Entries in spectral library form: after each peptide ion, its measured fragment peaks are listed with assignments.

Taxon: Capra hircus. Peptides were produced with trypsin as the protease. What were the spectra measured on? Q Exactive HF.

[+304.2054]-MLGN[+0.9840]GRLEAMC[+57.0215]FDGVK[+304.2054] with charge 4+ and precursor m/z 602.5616
(102.06 8.49) (Imm-E), (104.05 23.00) (Imm-M), (110.07 26.94), (124.70 4.20),
(129.10 24.11), (130.07 3.97), (130.09 6.56), (133.04 35.23) (Imm-C(cam)),
(136.08 26.03), (139.09 9.14), (141.09 11.62), (143.11 8.51),
(145.10 20.46), (147.11 28.06), (149.12 13.17), (153.11 17.00),
(157.10 8.34), (159.10 10.92), (163.11 6.75), (165.12 6.04),
(165.14 4.60), (175.12 18.67), (201.18 35.04), (203.18 34.06),
(205.19 20.27), (219.19 31.91), (221.19 24.05), (223.20 14.03),
(227.42 7.17), (251.10 4.60), (280.11 6.48), (305.21 22.24),
(308.10 5.60), (323.22 6.43), (349.21 3.98), (390.30 5.69),
(408.26 4.42) (a1), (418.23 5.04), (418.30 36.50), (423.14 4.90),
(436.25 36.26) (b1), (450.46 4.32), (451.31 100.00) (y1), (463.28 4.57),
(467.76 7.92) (b6 2+), (492.26 5.15), (506.33 5.71), (521.34 6.12) (a2),
(531.38 5.79), (535.21 4.58), (549.33 7.59) (b2), (588.82 25.45) (b8 2+),
(593.31 11.84), (605.35 4.78), (606.35 5.80) (b3), (607.40 14.71) (y3),
(610.34 13.77), (610.83 5.20), (624.34 47.24) (b9 2+), (643.86 5.62),
(655.88 8.18), (675.86 18.16), (689.86 21.86) (b10 2+), (698.37 5.79),
(706.39 12.19), (721.38 14.35) (b4), (724.37 13.38), (724.87 14.11),
(737.41 6.98), (755.87 14.67), (756.39 12.53), (769.87 14.08) (b11 2+),
(821.43 5.96), (901.43 5.67) (y13 2+), (935.48 5.54), (1046.51 6.43),
(1075.51 6.10), (1776.93 4.78), (1842.22 4.97), (1892.42 4.95),
(2313.63 4.65)
Estimated probability: 0.99

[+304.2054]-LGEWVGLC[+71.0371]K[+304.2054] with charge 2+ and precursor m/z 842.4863
(103.09 7.19), (104.02 7.12), (110.07 5.27), (129.10 5.68),
(130.03 7.30), (130.06 4.62), (130.09 4.25), (139.09 17.47),
(141.09 48.80), (141.10 10.44), (143.11 10.04), (145.10 33.21),
(147.06 20.85), (147.11 72.67), (149.12 15.74), (157.10 10.50),
(159.09 23.82) (Imm-W), (159.11 22.29), (163.11 13.45), (165.12 8.69),
(171.08 3.71), (171.10 3.90), (175.12 3.74), (188.11 5.94),
(190.15 8.87), (200.18 4.40), (201.18 79.05), (203.18 100.00),
(203.21 5.96), (205.19 37.95), (219.19 45.08), (221.19 51.78),
(223.20 14.40), (227.40 5.85), (227.43 10.10), (231.13 5.81),
(304.22 21.24), (305.21 43.21) (cleaved tag), (321.16 9.00), (345.16 4.47) (int. GLC[+71.0371]),
(348.81 4.42), (369.25 3.89), (373.15 8.86), (384.17 7.23),
(388.28 6.48), (390.30 20.89) (a1), (405.17 8.21), (407.18 3.71),
(418.29 89.82) (b1), (426.27 6.08), (426.77 18.71), (451.31 56.11) (y1),
(475.31 37.57) (b2), (483.79 8.63), (491.26 12.43), (518.26 3.81),
(522.35 6.78), (542.25 4.53), (544.26 3.97), (568.84 5.99),
(572.26 3.81), (576.36 25.15) (a3), (593.39 5.69), (603.36 7.38),
(604.36 91.52) (b3), (619.37 12.07), (625.36 35.31) (y2), (632.86 5.63),
(633.37 31.57), (642.32 3.80), (661.37 4.23), (689.41 4.92),
(689.91 12.02), (707.44 5.88), (726.35 4.29), (732.44 4.18),
(737.50 5.52), (738.44 10.04) (y3), (746.45 11.41), (762.44 39.67) (a4),
(772.43 4.46) (b4-H2O), (776.41 4.63), (790.44 69.81) (b4), (795.47 44.47) (y4),
(852.52 5.18), (861.51 12.49) (a5), (889.51 34.46) (b5), (894.53 13.38) (y5),
(946.52 43.77) (b6), (962.50 5.76), (1031.61 11.86) (a7), (1059.60 14.20) (b7),
(1080.61 9.80) (y6), (1128.63 3.84), (1233.65 5.51) (b8), (1266.67 15.21) (y8),
(1361.75 3.92), (1379.76 26.80), (1523.85 4.08), (1537.85 4.71)
Estimated probability: 0.90